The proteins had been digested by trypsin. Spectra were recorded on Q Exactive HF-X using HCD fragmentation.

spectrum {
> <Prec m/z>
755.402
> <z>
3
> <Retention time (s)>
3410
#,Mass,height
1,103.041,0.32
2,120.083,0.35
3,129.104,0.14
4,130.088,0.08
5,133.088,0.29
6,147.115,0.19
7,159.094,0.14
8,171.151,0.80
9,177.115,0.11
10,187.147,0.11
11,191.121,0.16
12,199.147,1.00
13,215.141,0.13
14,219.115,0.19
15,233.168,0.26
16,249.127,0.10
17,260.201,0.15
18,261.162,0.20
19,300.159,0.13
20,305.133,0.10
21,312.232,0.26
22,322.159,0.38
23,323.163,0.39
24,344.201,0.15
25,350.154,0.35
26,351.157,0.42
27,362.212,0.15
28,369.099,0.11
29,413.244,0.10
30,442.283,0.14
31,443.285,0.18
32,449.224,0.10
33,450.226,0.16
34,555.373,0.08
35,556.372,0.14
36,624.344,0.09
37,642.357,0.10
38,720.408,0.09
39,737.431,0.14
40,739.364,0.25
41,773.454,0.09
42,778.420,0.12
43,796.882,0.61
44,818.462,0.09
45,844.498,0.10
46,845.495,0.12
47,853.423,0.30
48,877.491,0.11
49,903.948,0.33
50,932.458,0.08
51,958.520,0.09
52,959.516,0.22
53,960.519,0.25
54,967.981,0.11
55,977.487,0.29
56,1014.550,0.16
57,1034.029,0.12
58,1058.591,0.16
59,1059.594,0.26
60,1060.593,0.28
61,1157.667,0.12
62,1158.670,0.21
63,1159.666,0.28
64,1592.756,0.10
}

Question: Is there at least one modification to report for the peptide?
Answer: No, there is none to report.

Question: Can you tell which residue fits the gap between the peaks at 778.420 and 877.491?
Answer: Gap: 99.071 | Match: valine (V) | Residue mass: 99.068

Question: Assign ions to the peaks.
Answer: 147.115 y1, 260.201 y2, 778.420 y6, 877.491 y7, 1014.550 y8, 739.364 y12++, 199.147 b2, 312.232 b3, 844.498 b8, 129.104 y1-H2O, 130.088 y1-NH3, 967.981 y16-H2O++, 171.151 a2, 344.201 IFT-H2O internal, 362.212 IFT internal, 120.083 imm(F)

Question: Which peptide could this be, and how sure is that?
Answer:
* VVIFTLNGDQYHVQNEFLK - high